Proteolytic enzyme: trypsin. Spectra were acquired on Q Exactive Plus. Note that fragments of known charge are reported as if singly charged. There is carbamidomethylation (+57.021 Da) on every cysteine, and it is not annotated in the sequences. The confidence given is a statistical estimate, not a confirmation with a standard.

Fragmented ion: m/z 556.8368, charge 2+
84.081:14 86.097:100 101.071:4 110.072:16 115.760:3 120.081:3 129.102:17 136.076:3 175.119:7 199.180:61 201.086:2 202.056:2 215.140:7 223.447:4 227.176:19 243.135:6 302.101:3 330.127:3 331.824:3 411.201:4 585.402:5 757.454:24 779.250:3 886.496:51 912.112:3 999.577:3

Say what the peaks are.
86.097 is L/I immonium, 199.180 is a2+, 886.496 is y8+, 757.454 is y7+, 227.176 is b2+, 175.119 is y1+, 215.140 is internal IE-CO, 243.135 is internal IE, 585.402 is y5+, 999.577 is y9+

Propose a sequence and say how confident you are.
IIEGDVVVIR [99%]

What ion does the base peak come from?
Ion: L/I immonium. m/z: 86.097. Corresponds to the immonium ion of leucine or isoleucine.

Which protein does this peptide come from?
Dihydroxy-acid dehydratase (ilvD, A0A060HN71), residues 425 to 434.